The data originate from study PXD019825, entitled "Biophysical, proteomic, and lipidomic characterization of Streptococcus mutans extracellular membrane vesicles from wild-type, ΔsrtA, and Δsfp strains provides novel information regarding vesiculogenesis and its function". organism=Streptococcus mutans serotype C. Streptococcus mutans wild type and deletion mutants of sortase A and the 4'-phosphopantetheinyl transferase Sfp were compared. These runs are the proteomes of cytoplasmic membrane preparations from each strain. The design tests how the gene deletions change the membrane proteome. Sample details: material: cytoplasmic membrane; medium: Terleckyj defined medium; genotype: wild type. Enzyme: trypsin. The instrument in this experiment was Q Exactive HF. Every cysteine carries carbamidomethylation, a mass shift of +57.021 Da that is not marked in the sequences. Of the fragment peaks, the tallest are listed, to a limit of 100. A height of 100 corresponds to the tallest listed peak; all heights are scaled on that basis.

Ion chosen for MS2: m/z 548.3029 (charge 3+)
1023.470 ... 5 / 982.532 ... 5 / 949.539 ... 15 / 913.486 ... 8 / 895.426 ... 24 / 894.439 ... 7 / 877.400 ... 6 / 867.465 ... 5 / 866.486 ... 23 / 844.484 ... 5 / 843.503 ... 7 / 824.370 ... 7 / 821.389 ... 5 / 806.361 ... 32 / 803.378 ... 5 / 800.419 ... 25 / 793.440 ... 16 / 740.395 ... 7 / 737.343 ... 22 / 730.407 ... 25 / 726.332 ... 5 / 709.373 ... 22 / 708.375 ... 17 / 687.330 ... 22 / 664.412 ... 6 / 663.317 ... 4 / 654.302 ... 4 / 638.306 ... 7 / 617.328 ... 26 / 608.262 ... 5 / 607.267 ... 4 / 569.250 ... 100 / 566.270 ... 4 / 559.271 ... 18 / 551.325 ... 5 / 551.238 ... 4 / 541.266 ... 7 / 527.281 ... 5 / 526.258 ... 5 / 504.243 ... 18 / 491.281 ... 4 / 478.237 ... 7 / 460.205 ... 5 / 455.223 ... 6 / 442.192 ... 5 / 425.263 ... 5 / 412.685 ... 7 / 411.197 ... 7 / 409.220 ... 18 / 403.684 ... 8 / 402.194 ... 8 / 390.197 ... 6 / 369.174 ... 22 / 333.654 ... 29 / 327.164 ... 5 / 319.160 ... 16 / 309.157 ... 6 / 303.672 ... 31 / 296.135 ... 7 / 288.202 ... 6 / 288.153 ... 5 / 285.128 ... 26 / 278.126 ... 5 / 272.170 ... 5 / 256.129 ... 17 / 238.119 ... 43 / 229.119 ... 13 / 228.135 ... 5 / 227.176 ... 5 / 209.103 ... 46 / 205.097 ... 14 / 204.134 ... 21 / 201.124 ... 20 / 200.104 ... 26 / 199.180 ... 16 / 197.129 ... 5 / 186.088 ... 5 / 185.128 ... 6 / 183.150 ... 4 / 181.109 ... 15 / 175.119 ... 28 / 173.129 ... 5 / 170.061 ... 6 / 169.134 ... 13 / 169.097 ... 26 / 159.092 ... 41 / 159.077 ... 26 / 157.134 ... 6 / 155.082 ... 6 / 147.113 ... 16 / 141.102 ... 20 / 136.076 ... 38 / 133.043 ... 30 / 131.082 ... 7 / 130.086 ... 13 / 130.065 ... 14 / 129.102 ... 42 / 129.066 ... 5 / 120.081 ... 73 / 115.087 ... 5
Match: KDDTVQILLINAN[Deamidated]GK
Estimated probability: 99%
PTMs: deamidation on N13
Theoretical neutral mass: 1641.8938 Da
Explained intensity: 19%
Bonds covered: 11 of 14
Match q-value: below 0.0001
Measured neutral mass: 1641.887 Da
Identified fragments: 129.102 [y1-H2O], 130.086 [y1-NH3], 147.113 [y1], 204.134 [y2], 319.160 [y3], 390.197 [y4], 442.192 [b4-H2O], 460.205 [b4], 504.243 [y5], 541.266 [b5-H2O], 559.271 [b5], 617.328 [y6], 687.330 [b6], 730.407 [y7], 740.395 [b14-NH3 2+], 800.419 [b7], 843.503 [y8], 913.486 [b8]